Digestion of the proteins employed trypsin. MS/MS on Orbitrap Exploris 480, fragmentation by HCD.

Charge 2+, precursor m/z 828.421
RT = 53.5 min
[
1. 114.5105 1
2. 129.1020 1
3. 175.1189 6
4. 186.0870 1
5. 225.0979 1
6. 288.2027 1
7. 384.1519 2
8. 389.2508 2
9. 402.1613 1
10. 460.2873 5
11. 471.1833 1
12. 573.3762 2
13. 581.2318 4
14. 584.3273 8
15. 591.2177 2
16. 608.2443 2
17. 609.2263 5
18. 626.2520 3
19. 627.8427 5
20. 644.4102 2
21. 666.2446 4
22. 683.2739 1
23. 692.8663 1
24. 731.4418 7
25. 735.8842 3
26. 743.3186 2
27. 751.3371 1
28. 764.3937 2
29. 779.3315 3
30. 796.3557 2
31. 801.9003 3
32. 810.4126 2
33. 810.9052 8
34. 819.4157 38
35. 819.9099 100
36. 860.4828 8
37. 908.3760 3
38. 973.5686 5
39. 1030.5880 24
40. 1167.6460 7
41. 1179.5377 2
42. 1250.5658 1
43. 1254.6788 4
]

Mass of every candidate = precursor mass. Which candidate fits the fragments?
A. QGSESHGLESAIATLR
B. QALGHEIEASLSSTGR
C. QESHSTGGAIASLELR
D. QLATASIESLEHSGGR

A. Ion types: b and y; matched: 21 for A, 2 for B, 3 for C and 2 for D.

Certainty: high
Marked peaks:
mz,ion
175.1189,y1
186.0870,b2
225.0979,int. SH
288.2027,y2
384.1519,b4-H2O
389.2508,y3
402.1613,b4
460.2873,y4
471.1833,b5-H2O
573.3762,y5
584.3273,y11++
608.2443,b6-H2O
609.2263,b6-NH3
626.2520,b6
627.8427,y12++
644.4102,y6
666.2446,b7-NH3
683.2739,b7
731.4418,y7
735.8842,y14++
764.3937,y15++
779.3315,b8-NH3
796.3557,b8
819.4157,parent-H2O++
819.9099,parent-NH3++
860.4828,y8
908.3760,b9-NH3
973.5686,y9
1030.5880,y10
1167.6460,y11
1250.5658,b13-NH3
1254.6788,y12